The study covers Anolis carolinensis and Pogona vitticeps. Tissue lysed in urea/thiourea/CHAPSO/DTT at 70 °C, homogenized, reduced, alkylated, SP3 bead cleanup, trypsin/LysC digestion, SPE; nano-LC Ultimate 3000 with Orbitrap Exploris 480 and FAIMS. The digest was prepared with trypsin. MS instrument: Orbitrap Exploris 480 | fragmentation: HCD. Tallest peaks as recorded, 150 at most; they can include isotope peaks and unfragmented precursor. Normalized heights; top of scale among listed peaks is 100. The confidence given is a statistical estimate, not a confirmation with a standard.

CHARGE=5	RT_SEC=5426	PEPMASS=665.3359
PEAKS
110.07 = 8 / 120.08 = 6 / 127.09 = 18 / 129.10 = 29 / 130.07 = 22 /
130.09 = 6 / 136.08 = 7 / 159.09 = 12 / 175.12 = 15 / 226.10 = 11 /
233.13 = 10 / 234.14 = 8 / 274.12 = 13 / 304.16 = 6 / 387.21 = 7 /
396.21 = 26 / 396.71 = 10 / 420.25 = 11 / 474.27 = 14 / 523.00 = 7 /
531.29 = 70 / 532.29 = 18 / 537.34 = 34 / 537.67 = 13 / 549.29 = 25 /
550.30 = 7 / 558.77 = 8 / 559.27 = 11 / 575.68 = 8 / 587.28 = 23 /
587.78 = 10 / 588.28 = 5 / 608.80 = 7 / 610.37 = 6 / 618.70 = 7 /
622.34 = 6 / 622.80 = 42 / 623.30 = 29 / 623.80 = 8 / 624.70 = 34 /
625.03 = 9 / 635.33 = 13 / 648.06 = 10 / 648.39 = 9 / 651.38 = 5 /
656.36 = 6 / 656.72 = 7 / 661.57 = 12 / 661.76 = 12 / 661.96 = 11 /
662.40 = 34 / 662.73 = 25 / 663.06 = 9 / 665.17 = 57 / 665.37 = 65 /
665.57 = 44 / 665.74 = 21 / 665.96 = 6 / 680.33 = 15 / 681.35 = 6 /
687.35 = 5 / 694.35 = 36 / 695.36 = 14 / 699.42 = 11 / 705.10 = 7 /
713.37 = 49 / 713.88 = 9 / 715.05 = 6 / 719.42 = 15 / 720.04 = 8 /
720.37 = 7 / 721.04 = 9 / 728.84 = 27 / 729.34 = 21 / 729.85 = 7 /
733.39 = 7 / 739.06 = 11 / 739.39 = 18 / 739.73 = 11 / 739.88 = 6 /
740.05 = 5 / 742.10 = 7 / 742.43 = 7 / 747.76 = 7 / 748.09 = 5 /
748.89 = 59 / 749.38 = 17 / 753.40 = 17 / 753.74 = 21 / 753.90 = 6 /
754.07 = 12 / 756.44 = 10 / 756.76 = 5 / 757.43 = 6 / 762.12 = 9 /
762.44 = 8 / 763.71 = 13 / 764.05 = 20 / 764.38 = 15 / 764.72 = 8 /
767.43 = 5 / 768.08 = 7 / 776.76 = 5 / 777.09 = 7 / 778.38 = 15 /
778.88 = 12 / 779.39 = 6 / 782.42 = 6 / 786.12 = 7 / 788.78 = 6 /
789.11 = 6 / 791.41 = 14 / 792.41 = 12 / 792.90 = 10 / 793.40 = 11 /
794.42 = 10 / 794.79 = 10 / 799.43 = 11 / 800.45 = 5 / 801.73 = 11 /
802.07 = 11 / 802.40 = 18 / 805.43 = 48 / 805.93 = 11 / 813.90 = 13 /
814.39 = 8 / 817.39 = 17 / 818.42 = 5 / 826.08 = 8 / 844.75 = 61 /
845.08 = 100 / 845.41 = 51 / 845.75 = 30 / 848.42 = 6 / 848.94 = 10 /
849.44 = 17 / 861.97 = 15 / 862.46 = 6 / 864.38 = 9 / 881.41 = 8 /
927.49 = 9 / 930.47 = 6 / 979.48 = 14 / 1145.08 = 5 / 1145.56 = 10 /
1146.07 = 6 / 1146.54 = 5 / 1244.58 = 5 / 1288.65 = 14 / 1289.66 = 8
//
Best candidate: TSFRATWEHGAPDVALYRVMWGPYGGIER
How sure: 99%
Next best: nothing close
Modifications: none
Elemental formula: C152H220N42O41S
Monoisotopic mass: 3321.6142 Da
Matched intensity: 38%
Bonds covered: 16 of 28
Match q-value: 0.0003
Precursor neutral mass: 3321.643 Da
Residues whose order the peaks leave open: T1-E8, P12-D13, L16-V19, G26-I27
Peak identities:
845.08 → b22+++ isotope
531.29 → y5+
844.75 → b22+++
845.41 → b22+++ 2nd isotope
622.80 → b11++
694.35 → y6+
845.75 → b22+++ 3rd isotope
623.30 → b11++ isotope
728.84 → b13++
396.21 → y7++
587.28 → b10++
729.34 → b13++ isotope
764.05 → b20+++ isotope
532.29 → y5+ isotope
849.44 → y14++ isotope
778.38 → b14++
175.12 → y1+
764.38 → b20+++ 2nd isotope
791.41 → y7+
695.36 → y6+ isotope
474.27 → y4+
979.48 → b8+
763.71 → b20+++
813.90 → b15++
792.41 → y7+ isotope
159.09 → imm W
778.88 → b14++ isotope
848.94 → y14++
396.71 → y7++ isotope
814.39 → b15++ isotope
623.80 → b11++ 2nd isotope
558.77 → b9++
764.72 → b20+++ 3rd isotope
110.07 → imm H
720.04 → b19+++
387.21 → y7-H2O++
136.08 → imm Y
720.37 → b19+++ isotope
848.42 → y8+
304.16 → y2+
779.39 → b14++ 2nd isotope
120.08 → imm F
1244.58 → b11+
1145.08 → b20++